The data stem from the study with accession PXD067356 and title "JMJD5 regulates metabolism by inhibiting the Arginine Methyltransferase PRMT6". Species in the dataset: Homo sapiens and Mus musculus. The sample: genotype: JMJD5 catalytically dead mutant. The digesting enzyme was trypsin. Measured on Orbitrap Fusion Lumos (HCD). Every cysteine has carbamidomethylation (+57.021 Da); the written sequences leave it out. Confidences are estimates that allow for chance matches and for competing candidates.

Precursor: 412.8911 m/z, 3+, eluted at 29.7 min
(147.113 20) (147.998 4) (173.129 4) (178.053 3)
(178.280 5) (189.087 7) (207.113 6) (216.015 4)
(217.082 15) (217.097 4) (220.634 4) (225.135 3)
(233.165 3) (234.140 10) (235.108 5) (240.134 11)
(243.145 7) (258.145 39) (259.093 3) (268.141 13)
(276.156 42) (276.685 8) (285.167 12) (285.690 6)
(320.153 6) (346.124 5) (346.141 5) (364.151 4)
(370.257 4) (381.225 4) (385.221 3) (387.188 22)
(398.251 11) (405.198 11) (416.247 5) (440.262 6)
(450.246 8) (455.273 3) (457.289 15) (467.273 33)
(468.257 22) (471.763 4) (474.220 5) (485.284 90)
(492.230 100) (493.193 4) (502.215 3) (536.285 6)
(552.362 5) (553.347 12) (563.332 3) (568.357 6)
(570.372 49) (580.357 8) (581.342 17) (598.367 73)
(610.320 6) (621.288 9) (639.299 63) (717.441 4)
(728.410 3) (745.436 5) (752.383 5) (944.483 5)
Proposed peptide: QRLSLFSEEK - firm
PTMs: none
Elemental formula: C54H89N15O18
Calculated monoisotopic mass: 1235.6510 Da
Explained intensity: 86%
Protein's organism: Homo sapiens
Fragment ions: {"y1": 147.113, "internal SE-CO": 189.087, "internal FS-CO": 207.113, "internal SE": 217.082, "internal FS-H2O": 217.097, "b4-H2O++": 234.140, "internal FS": 235.108, "b4++": 243.145, "y2-H2O": 258.145, "internal EE": 259.093, "b2-NH3": 268.141, "y2": 276.156, "b2": 285.167, "y5++": 320.153, "internal SEE": 346.124, "internal FSE-H2O": 346.141, "internal FSE": 364.151, "a3": 370.257, "b3-NH3": 381.225, "y3-H2O": 387.188, "b3": 398.251, "y3": 405.198, "a4": 457.289, "b4-H2O": 467.273, "b4-NH3": 468.257, "y4-H2O": 474.220, "b4": 485.284, "y4": 492.230, "internal FSEE": 493.193, "a5": 570.372, "b5-H2O": 580.357, "b5-NH3": 581.342, "b5": 598.367, "y5-H2O": 621.288, "y5": 639.299, "a6": 717.441, "b6-NH3": 728.410, "b6": 745.436, "y6": 752.383, "b8-NH3": 944.483}